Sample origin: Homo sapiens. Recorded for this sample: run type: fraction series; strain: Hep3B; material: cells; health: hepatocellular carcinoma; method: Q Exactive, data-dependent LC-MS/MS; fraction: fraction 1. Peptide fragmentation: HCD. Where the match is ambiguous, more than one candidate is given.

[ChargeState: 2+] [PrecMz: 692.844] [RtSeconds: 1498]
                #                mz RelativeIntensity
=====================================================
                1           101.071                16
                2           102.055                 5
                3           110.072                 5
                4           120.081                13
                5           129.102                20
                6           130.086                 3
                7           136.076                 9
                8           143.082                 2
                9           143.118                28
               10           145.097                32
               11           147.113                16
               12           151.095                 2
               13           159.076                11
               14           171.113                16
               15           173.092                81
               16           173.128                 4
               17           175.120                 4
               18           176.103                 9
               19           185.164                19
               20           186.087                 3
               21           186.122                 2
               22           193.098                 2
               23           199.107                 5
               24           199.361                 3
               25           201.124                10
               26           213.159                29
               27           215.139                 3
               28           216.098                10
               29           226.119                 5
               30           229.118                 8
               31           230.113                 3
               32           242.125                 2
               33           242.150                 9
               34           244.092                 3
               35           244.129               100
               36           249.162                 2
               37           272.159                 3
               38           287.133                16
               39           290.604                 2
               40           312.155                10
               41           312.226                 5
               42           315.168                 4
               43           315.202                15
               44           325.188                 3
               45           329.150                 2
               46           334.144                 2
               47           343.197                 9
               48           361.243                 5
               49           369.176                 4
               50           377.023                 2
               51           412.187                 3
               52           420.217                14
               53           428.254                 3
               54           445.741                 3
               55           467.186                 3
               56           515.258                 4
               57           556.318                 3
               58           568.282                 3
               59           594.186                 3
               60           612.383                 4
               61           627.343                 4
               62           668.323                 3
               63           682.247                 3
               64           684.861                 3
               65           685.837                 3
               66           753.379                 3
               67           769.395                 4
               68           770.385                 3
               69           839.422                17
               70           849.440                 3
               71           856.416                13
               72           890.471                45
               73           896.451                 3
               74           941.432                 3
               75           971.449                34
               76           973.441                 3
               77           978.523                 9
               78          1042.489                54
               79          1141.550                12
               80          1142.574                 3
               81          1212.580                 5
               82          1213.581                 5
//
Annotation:
y1: 147.11
y3: 361.24
y6: 769.40
y7: 856.42
y8: 971.45
y9: 1042.49
y10: 1141.55
y11: 1212.58
b2: 173.09
b3: 244.13
b4: 343.20
y1-H2O: 129.10
y1-NH3: 130.09
b3-H2O: 226.12
b4-H2O: 325.19
a2: 145.10
a4: 315.20
internal AA: 143.08
internal AV-CO: 143.12
internal AV: 171.11
internal LT: 215.14
internal AAV: 242.15
immonium Y: 136.08
y11 M+1: 1213.58
Ranked matches:
* TAAVAN(+0.98)SMNYLTK, firm
Modifications: deamidation on N6; Formula: C59H97N15O21S; Backbone bonds with an ion: 8 of 12; Protein: UDP-glucose:glycoprotein glucosyltransferase 1 (UGGT1, Q9NYU2); Organism: Homo sapiens; Stretches of unproven order: T1-A2, M8-Y10, L11-T12